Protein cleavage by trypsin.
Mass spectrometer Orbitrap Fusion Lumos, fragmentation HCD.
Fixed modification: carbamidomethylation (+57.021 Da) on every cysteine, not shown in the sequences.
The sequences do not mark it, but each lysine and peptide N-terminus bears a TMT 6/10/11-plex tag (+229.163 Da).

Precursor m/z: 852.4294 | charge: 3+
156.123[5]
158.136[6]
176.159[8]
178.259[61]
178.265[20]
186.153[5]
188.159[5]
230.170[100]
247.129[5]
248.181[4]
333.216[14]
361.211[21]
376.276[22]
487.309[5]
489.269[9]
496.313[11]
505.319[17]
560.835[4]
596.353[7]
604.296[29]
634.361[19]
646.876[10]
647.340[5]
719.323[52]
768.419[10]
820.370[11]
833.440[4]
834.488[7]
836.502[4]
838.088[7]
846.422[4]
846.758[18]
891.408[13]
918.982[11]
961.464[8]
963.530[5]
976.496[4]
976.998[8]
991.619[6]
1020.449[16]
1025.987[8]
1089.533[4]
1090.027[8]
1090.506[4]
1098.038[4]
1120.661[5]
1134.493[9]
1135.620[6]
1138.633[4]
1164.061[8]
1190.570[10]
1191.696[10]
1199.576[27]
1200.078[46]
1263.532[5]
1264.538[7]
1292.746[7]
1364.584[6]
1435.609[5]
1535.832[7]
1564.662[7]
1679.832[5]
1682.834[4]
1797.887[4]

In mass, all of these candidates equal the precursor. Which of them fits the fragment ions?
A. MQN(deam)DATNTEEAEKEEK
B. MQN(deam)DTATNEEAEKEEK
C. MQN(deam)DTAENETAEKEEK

It's C: MQN(deam)DTAENETAEKEEK.

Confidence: firm, 99%
Peak annotations:
- 376.28: y1
- 505.32: y2
- 634.36: y3
- 991.62: y4
- 496.31: y4++
- 1120.66: y5
- 560.84: y5++
- 1191.70: y6
- 596.35: y6++
- 1292.75: y7
- 646.88: y7++
- 1535.83: y9
- 768.42: y9++
- 918.98: y12++
- 976.50: y13++
- 1098.04: y15++
- 361.21: b1
- 489.27: b2
- 604.30: b3
- 719.32: b4
- 820.37: b5
- 891.41: b6
- 1020.45: b7
- 1134.49: b8
- 1263.53: b9
- 1364.58: b10
- 1435.61: b11
- 1564.66: b12
- 961.46: b13++
- 1025.99: b14++
- 1090.51: b15++
- 487.31: y2-H2O
- 1089.53: y15-NH3++
- 333.22: a1
- 846.42: parent-H2O+++
- 846.76: parent-NH3+++
- 230.17: tag ion
- 977.00: y13++ isotope
- 1090.03: y15-NH3++ isotope
- 1264.54: b9 isotope